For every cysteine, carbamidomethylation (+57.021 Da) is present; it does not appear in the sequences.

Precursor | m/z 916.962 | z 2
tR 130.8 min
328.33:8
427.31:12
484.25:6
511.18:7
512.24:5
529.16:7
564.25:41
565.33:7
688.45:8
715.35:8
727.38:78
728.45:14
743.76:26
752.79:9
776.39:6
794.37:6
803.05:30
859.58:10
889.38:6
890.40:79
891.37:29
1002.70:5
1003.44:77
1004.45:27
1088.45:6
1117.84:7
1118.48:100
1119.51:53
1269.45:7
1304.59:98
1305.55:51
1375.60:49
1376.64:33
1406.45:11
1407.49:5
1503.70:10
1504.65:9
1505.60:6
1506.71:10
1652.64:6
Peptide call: DLTQAWDLYYHVFR[Label:13C(6)] (very strong, 99%)
Mods: a heavy SILAC label on R14; Formula: C81[13C]6H119N21O23; Theoretical neutral mass: 1831.8989 Da; Explained intensity: 92%; From protein: Serine/threonine-protein kinase mTOR (MTOR, P42345); Organism: Homo sapiens
Peaks accounted for:
328.33  y2+
427.31  y3+
511.18  b5-H2O+
529.16  b5+
564.25  y4+
565.33  y4+ iso1
688.45  y10++
715.35  b6+
727.38  y5+
728.45  y5+ iso1
752.79  y11++
803.05  y12++
859.58  y13++
890.40  y6+
891.37  y6+ iso1
1003.44  y7+
1004.45  y7+ iso1
1088.45  b9-H2O+
1118.48  y8+
1119.51  y8+ iso1
1269.45  b10+
1304.59  y9+
1305.55  y9+ iso1
1375.60  y10+
1376.64  y10+ iso1
1406.45  b11+
1407.49  b11+ iso1
1503.70  y11+
1504.65  y11+ iso1
1505.60  b12+
1652.64  b13+

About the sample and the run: This one is from Homo sapiens. Recorded for this sample: strain: RPE-1; material: cell lysate; extract: GFP nanotrap immunoprecipitation; silac channels: GFP (light), GFP-SNX3 (medium), GFP-SNX12 (heavy). Enzyme: trypsin. These are CID spectra acquired on LTQ Orbitrap Velos. MS2 resolution: low (0.5 m/z tolerance).